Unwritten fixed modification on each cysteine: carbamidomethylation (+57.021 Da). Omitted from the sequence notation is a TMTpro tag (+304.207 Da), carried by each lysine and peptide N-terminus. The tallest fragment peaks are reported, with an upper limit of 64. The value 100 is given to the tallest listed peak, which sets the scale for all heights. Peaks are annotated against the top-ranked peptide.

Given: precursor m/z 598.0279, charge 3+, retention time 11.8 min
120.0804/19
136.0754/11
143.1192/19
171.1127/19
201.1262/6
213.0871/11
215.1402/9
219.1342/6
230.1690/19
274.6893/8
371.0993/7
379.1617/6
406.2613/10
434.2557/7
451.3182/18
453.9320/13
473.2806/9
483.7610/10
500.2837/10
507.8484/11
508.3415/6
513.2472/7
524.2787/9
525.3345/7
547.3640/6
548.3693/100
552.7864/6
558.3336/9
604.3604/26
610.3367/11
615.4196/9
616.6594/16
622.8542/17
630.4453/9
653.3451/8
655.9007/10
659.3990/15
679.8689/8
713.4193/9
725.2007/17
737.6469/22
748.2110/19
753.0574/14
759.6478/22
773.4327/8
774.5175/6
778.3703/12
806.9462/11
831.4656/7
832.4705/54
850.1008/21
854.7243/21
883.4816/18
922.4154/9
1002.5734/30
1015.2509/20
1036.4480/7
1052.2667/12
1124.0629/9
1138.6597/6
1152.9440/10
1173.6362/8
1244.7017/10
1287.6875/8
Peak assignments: {"451.32": "y1 +K", "548.37": "y2 +P", "274.69": "y2++", "434.26": "b1 +E", "604.36": "b3 +LG", "832.47": "b5 +LD", "1002.57": "b7 +LG", "1244.70": "b9 +LE", "659.40": "y3-H2O", "406.26": "a1"}
Sequence: ELGLDLGLEPK
Confidence: secure
Alternatives: none close
Molecular formula: C69[13C]14H140N14[15N]4O24; Theoretical neutral mass: 1791.0639 Da; Error: -1.1 ppm; Matched intensity: 31%; Organism: Homo sapiens; Neutral mass: 1791.062 Da; Cleavage: one end was not made by the enzyme

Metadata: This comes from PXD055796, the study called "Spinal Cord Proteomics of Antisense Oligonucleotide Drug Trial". Species sampled: Homo sapiens. Conditions of this sample: run type: fraction series; material: spinal cord tissue; extract: high-pH reversed-phase peptide fraction; fraction: 86. Digestion of the proteins employed trypsin. Acquisition: HCD on Orbitrap Astral.